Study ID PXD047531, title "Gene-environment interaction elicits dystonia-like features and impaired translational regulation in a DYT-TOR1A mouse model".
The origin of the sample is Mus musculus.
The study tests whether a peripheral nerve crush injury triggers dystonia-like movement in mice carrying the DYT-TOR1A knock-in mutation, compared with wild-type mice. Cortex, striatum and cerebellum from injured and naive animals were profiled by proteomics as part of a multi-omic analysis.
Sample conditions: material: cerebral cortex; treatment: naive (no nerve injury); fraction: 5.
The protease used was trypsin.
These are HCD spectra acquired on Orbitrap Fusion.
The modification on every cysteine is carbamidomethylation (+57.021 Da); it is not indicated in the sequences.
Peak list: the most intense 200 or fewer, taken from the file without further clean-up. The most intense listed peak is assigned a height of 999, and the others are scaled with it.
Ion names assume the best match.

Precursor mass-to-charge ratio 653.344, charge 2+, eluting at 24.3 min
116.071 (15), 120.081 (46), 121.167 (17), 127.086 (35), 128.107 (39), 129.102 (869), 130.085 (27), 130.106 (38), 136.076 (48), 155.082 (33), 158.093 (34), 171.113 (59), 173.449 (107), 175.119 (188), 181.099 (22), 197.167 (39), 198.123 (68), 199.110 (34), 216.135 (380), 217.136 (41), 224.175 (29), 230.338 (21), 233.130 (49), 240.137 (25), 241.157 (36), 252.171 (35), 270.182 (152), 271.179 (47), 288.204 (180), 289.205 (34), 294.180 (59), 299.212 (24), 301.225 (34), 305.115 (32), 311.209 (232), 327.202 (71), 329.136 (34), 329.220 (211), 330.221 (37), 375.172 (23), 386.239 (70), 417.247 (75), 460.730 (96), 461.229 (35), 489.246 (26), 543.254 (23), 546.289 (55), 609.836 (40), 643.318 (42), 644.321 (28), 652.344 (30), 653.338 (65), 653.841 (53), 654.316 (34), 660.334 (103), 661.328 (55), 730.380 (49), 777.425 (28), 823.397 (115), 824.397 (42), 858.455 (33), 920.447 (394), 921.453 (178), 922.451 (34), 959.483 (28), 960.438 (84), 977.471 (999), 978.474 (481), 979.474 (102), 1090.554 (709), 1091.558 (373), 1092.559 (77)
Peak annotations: 175.119 (y1 +R), 288.204 (y2 +L), 417.247 (y3 +E), 546.289 (y4 +E), 660.334 (y5 +N), 823.397 (y6 +Y), 920.447 (y7 +P), 460.730 (y7^2+), 977.471 (y8 +G), 489.246 (y8^2+), 1090.554 (y9 +L), 609.836 (y10^2+ +K), 216.135 (b2 +SK), 329.220 (b3 +L), 386.239 (b4 +G), 158.093 (y1-NH3), 271.179 (y2-NH3), 960.438 (y8-NH3), 198.123 (b2-H2O), 199.110 (b2-NH3), 311.209 (b3-H2O), 301.225 (a3), 127.086 (int GP-CO), 155.082 (int GP), 171.113 (int LG), 136.076 (immonium Y), 217.136 (b2 13C), 289.205 (y2 13C), 330.221 (b3 13C), 461.229 (y7^2+ 13C), 824.397 (y6 13C), 921.453 (y7 13C), 922.451 (y7 13C2), 978.474 (y8 13C), 979.474 (y8 13C2), 1091.558 (y9 13C), 1092.559 (y9 13C2)
Possible peptides:
1. SKLGPYNEELR (99%)
PTMs: none | Elemental formula: C57H92N16O19 | Theoretical neutral mass: 1304.6725 Da | Share of listed intensity explained: 72% | Cleavages seen: 10 of 10 | Source protein: Tubulin-folding cofactor B (Tbcb, Q9D1E6) | Location: 128-138 | Organism: Mus musculus | Neutral mass: 1304.673 Da